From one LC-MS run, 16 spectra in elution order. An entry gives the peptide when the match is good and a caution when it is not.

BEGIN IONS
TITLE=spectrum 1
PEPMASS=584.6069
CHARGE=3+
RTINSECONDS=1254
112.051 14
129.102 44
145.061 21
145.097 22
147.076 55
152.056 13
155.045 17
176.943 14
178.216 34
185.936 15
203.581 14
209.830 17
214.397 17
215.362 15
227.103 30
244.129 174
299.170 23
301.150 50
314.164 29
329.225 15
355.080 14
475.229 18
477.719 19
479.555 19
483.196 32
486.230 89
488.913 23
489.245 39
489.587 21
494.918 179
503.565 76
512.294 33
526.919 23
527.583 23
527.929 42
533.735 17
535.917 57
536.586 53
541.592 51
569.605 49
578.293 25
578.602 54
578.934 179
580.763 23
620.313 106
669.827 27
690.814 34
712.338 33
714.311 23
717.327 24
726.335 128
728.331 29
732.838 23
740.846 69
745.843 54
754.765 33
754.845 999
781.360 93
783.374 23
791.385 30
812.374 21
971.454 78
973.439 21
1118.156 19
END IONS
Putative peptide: KDGWSAQPTCIKSCDI
Confidence in the match: tentative, 50%
Other possibilities: none found
Fragment matches:
m/z 781.360: y7+
m/z 726.335: y13++
m/z 754.845: y14++
m/z 503.565: y14+++
m/z 244.129: b2+
m/z 301.150: b3+
m/z 971.454: b9+
m/z 486.230: b9++
m/z 717.327: y13-H2O++
m/z 745.843: y14-H2O++
m/z 227.103: b2-NH3+
m/z 477.719: b9-NH3++
m/z 578.602: p-H2O+++
m/z 578.934: p-NH3+++

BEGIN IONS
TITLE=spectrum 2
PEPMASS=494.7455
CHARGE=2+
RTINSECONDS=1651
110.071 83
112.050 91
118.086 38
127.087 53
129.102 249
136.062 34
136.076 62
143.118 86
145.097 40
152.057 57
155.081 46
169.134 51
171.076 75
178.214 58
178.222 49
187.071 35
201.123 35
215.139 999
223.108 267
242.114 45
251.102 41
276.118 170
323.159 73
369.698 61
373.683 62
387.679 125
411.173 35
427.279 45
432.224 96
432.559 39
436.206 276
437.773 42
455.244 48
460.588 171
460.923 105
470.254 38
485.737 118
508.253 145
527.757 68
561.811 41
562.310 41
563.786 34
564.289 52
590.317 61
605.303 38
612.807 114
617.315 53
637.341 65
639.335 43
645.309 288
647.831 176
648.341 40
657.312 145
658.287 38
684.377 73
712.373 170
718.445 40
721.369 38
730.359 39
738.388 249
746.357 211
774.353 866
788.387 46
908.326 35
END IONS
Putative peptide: SYTRHEPV
Confidence in the match: good, 90%
Other possibilities: none found
Calculated mass: 987.4774 Da
Fragment matches:
m/z 118.086: y1+
m/z 215.139: y2+
m/z 637.341: y5+
m/z 738.388: y6+
m/z 369.698: y6++
m/z 251.102: b2+
m/z 508.253: b4+
m/z 645.309: b5+
m/z 323.159: b5++
m/z 774.353: b6+
m/z 387.679: b6++
m/z 436.206: b7++
m/z 721.369: y6-NH3+
m/z 223.108: a2+
m/z 617.315: a5+
m/z 746.357: a6+
m/z 485.737: p-H2O++
m/z 110.071: Imm-H
m/z 136.076: Imm-Y

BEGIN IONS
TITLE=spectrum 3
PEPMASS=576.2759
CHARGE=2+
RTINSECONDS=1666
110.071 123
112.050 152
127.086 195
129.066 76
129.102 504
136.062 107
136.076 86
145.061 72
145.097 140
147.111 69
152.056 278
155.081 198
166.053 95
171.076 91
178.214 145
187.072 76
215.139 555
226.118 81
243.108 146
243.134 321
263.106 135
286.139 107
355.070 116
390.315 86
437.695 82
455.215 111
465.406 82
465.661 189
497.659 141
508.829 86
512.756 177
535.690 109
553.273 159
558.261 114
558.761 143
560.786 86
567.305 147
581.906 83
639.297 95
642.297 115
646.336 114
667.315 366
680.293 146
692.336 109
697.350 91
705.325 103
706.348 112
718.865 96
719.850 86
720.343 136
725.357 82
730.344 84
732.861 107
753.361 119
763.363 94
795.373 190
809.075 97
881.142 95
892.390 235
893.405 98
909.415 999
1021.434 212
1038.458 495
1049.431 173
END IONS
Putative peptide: IENQNSRQY
Confidence in the match: good, 95%
Other possibilities: none found
Calculated mass: 1150.5367 Da
Fragment matches:
m/z 553.273: y4+
m/z 667.315: y5+
m/z 795.373: y6+
m/z 909.415: y7+
m/z 455.215: y7++
m/z 1038.458: y8+
m/z 243.134: b2+
m/z 892.390: y7-NH3+
m/z 1021.434: y8-NH3+
m/z 215.139: a2+
m/z 136.076: Imm-Y

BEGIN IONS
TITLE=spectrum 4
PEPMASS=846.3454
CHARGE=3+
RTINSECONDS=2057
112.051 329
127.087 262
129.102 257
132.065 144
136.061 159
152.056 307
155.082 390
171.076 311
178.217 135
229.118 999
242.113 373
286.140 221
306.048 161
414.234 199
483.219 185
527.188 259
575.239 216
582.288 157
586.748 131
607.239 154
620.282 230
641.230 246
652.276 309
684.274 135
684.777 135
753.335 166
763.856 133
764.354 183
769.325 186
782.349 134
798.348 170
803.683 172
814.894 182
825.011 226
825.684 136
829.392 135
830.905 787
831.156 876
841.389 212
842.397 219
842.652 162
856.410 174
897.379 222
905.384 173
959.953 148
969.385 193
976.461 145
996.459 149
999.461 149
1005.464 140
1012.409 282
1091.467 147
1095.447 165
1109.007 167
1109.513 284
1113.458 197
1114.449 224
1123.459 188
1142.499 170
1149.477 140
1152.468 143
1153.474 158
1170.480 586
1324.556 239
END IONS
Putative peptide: no reliable match

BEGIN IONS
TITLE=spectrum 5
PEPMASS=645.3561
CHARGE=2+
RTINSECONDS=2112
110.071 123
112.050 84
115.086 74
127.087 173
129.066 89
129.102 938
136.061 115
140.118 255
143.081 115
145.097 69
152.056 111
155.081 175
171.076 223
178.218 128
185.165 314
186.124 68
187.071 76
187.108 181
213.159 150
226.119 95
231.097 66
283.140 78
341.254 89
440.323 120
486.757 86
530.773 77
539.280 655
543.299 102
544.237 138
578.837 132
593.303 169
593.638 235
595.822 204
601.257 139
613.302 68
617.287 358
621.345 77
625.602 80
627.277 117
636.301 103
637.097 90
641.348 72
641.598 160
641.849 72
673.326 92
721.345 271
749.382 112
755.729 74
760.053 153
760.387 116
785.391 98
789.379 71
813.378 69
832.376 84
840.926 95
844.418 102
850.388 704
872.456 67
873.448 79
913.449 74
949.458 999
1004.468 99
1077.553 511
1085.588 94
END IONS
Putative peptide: VLKVESRDGTVS
Confidence in the match: firm, 98%
Other possibilities: none found
Calculated mass: 1288.6987 Da
Fragment matches:
m/z 721.345: y7+
m/z 850.388: y8+
m/z 949.458: y9+
m/z 1077.553: y10+
m/z 539.280: y10++
m/z 595.822: y11++
m/z 213.159: b2+
m/z 341.254: b3+
m/z 440.323: b4+
m/z 1085.588: b10+
m/z 543.299: b10++
m/z 187.108: y2-H2O+
m/z 617.287: y6-NH3+
m/z 832.376: y8-H2O+
m/z 185.165: a2+

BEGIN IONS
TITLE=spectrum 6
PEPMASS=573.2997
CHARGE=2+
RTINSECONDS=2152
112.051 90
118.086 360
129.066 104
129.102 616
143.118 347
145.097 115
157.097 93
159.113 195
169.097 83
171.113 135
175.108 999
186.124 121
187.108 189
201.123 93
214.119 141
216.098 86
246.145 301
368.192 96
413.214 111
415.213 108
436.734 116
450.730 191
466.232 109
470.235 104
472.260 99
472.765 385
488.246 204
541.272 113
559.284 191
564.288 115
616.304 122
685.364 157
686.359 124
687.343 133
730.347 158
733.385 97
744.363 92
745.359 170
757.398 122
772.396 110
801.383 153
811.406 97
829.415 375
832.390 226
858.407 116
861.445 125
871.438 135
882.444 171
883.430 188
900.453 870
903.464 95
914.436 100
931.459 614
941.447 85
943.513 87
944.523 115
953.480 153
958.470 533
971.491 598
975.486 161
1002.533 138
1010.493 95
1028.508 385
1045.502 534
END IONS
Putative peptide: no confident match

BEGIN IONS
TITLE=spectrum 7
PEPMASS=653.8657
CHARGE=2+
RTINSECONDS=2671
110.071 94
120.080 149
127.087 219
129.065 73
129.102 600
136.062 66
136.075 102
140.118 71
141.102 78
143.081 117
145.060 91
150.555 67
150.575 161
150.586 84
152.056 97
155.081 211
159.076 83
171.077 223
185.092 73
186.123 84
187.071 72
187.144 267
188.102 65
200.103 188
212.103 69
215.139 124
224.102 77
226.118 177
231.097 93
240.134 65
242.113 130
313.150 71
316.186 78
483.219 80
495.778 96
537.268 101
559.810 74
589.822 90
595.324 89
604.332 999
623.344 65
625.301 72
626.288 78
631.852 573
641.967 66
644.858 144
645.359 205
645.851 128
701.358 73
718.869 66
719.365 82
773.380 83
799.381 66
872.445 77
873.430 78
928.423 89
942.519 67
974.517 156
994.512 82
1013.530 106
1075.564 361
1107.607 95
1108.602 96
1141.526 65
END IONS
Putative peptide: no reliable match

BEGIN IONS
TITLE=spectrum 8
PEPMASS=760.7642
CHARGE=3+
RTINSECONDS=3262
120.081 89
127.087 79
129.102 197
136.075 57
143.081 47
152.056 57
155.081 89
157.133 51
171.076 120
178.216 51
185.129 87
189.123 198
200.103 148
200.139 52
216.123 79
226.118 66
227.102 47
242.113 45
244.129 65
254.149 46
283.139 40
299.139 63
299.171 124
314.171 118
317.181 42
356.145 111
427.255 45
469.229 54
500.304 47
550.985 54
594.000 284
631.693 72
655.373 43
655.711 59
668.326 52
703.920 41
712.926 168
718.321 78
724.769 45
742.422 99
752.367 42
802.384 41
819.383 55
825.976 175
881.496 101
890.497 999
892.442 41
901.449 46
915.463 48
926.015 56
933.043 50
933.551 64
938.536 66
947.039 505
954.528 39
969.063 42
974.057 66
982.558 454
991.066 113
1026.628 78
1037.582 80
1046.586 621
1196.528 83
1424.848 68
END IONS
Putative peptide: no reliable match

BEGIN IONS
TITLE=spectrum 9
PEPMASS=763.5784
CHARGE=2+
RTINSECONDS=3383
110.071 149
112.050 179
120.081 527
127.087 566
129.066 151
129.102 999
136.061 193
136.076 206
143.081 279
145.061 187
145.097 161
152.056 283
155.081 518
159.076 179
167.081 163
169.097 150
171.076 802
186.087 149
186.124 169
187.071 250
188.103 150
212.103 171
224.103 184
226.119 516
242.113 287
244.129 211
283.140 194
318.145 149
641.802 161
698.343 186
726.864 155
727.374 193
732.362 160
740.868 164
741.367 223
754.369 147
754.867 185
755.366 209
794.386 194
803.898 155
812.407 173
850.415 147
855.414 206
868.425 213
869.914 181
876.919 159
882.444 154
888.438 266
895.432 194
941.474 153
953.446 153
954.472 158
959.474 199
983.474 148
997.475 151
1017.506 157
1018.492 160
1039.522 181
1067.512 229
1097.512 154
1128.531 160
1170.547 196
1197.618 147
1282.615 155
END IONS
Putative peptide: unknown

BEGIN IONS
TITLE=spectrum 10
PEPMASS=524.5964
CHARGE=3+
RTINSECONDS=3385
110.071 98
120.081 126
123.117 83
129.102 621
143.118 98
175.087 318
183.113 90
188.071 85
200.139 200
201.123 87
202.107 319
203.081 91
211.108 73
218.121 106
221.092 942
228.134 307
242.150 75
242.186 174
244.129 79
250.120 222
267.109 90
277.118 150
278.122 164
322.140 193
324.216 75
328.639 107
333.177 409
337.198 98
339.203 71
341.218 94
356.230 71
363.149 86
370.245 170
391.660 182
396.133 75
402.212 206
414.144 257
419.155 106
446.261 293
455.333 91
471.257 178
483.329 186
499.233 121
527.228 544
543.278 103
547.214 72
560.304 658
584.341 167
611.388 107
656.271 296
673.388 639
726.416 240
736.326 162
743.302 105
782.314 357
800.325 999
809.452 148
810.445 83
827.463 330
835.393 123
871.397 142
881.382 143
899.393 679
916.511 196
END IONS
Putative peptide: unknown

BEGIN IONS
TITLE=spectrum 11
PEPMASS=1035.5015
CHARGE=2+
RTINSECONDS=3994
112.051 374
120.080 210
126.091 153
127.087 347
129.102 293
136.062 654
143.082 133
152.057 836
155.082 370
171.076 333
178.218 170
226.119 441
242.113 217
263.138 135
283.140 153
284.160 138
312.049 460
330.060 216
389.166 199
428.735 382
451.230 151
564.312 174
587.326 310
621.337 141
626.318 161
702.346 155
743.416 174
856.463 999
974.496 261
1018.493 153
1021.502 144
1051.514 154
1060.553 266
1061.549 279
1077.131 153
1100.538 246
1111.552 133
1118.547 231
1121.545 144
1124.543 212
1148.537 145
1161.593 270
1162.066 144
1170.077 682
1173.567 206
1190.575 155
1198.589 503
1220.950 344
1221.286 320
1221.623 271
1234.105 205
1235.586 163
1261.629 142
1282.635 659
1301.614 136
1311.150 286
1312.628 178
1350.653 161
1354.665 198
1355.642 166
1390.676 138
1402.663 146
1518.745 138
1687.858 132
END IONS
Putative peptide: unassigned

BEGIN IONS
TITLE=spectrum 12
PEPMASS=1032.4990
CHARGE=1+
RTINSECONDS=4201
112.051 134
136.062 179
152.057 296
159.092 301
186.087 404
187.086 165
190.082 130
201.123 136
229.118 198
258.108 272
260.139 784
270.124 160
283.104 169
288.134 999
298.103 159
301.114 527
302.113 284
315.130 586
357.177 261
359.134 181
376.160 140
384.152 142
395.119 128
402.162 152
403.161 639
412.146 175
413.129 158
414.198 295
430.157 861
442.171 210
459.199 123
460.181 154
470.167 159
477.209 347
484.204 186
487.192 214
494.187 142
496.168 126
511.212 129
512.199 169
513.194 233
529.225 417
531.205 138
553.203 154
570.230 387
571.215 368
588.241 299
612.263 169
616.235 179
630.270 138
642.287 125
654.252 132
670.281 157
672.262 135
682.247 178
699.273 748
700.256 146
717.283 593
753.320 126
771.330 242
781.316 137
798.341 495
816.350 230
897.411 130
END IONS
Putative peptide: TWDGQEVVV
Confidence in the match: good, 95%
Other possibilities: none found
Calculated mass: 1031.4924 Da
Fragment matches:
m/z 288.134: b2+
m/z 403.161: b3+
m/z 460.181: b4+
m/z 588.241: b5+
m/z 717.283: b6+
m/z 816.350: b7+
m/z 442.171: b4-H2O+
m/z 570.230: b5-H2O+
m/z 571.215: b5-NH3+
m/z 699.273: b6-H2O+
m/z 700.256: b6-NH3+
m/z 798.341: b7-H2O+
m/z 897.411: b8-H2O+
m/z 260.139: a2+
m/z 301.114: internal-DGQ
m/z 315.130: internal-GQE
m/z 357.177: internal-QEV
m/z 359.134: internal-WDG
m/z 414.198: internal-GQEV
m/z 430.157: internal-DGQE
m/z 487.192: internal-WDGQ
m/z 159.092: Imm-W

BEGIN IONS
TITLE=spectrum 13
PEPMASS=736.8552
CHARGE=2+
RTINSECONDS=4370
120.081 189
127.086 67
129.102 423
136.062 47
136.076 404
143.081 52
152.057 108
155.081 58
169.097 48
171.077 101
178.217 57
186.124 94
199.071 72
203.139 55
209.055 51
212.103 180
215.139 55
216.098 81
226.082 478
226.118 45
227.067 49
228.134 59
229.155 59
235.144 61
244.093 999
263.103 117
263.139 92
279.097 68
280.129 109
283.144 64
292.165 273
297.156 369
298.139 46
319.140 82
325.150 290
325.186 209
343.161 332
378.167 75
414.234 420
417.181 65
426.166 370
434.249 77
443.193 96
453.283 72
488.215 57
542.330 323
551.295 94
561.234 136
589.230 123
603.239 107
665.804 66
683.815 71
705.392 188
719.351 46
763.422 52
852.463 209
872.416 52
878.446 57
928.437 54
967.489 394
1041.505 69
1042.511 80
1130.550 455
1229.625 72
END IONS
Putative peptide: ENVYDFYKPNLA
Confidence in the match: firm, 99%
Other possibilities: none found
Calculated mass: 1471.6983 Da
Fragment matches:
m/z 203.139: y2+
m/z 414.234: y4+
m/z 542.330: y5+
m/z 705.392: y6+
m/z 852.463: y7+
m/z 967.489: y8+
m/z 1130.550: y9+
m/z 1229.625: y10+
m/z 244.093: b2+
m/z 343.161: b3+
m/z 226.082: b2-H2O+
m/z 227.067: b2-NH3+
m/z 325.150: b3-H2O+
m/z 488.215: b4-H2O+
m/z 603.239: b5-H2O+
m/z 683.815: b11-NH3++
m/z 216.098: a2+
m/z 212.103: internal-PN
m/z 228.134: internal-NL
m/z 235.144: internal-VY-CO
m/z 263.103: internal-DF
m/z 263.139: internal-VY
m/z 279.097: internal-YD
m/z 292.165: internal-YK
m/z 325.186: internal-PNL
m/z 378.167: internal-VYD
m/z 426.166: internal-YDF
m/z 453.283: internal-KPNL
m/z 589.230: internal-YDFY
m/z 120.081: Imm-F
m/z 136.076: Imm-Y

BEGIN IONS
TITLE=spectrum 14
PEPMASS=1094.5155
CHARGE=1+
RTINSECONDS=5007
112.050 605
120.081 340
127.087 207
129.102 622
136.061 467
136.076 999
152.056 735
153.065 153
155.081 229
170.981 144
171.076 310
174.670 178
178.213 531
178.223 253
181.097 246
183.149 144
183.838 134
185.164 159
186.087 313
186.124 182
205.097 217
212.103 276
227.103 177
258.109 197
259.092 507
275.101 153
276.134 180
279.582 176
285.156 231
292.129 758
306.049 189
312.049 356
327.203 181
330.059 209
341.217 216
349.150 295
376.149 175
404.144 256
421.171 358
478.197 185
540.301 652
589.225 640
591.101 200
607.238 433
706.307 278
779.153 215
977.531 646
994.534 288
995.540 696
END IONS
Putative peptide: EEYQGVIAW
Confidence in the match: good, 90%
Other possibilities: none found
Calculated mass: 1093.5080 Da
Fragment matches:
m/z 205.097: y1+
m/z 276.134: y2+
m/z 259.092: b2+
m/z 607.238: b5+
m/z 706.307: b6+
m/z 589.225: b5-H2O+
m/z 136.076: Imm-Y

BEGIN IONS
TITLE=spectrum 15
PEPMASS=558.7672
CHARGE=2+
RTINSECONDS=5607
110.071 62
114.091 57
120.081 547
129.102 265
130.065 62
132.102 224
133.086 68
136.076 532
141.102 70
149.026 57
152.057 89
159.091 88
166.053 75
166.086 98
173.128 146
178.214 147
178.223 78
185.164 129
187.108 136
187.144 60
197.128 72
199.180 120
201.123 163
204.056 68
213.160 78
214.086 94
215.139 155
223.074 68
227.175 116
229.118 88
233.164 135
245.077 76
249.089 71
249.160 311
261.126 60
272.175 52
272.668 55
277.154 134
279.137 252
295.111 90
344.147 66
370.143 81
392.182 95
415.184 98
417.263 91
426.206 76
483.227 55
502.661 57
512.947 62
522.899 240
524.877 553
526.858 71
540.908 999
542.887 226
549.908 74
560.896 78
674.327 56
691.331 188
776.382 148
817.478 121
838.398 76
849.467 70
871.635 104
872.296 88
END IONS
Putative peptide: YLDEVAFM(ox)L
Confidence in the match: good, 85%
Other possibilities: none found
Calculated mass: 1115.5209 Da
Fragment matches:
m/z 132.102: y1+
m/z 279.137: y2+
m/z 426.206: y3+
m/z 277.154: b2+
m/z 392.182: b3+
m/z 691.331: b6+
m/z 838.398: b7+
m/z 114.091: y1-H2O+
m/z 215.139: y2-CH4SO+
m/z 261.126: y2-H2O+
m/z 776.382: y7-CH4SO+
m/z 249.160: a2+
m/z 344.147: internal-DEV
m/z 415.184: internal-DEVA
m/z 120.081: Imm-F
m/z 136.076: Imm-Y

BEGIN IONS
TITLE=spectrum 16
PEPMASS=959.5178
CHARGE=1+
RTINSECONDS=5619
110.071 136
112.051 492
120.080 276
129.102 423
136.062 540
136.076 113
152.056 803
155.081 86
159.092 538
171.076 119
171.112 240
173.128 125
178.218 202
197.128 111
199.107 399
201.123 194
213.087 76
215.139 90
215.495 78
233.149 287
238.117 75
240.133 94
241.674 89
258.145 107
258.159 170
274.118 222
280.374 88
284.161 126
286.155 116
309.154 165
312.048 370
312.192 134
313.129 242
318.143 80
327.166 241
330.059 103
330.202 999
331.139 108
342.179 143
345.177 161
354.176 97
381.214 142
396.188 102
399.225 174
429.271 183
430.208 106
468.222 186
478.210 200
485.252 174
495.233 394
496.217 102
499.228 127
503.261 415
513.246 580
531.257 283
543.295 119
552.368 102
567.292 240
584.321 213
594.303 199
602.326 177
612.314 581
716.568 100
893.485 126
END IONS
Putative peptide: SLGSWVPTI
Confidence in the match: good, 95%
Other possibilities: none found
Calculated mass: 958.5124 Da
Fragment matches:
m/z 233.149: y2+
m/z 330.202: y3+
m/z 429.271: y4+
m/z 201.123: b2+
m/z 258.145: b3+
m/z 345.177: b4+
m/z 531.257: b5+
m/z 215.139: y2-H2O+
m/z 312.192: y3-H2O+
m/z 327.166: b4-H2O+
m/z 513.246: b5-H2O+
m/z 612.314: b6-H2O+
m/z 173.128: a2+
m/z 503.261: a5+
m/z 313.129: internal-GSW-H2O
m/z 331.139: internal-GSW
m/z 430.208: internal-GSWV
m/z 159.092: Imm-W

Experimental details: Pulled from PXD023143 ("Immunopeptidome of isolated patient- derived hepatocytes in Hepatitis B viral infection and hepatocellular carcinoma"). The specimen is from Homo sapiens. Sample conditions: extract: HLA-I bound peptides (immunoprecipitation). Note that the peptides were measured with no protease digestion. Instrument: Orbitrap Fusion Lumos, HCD.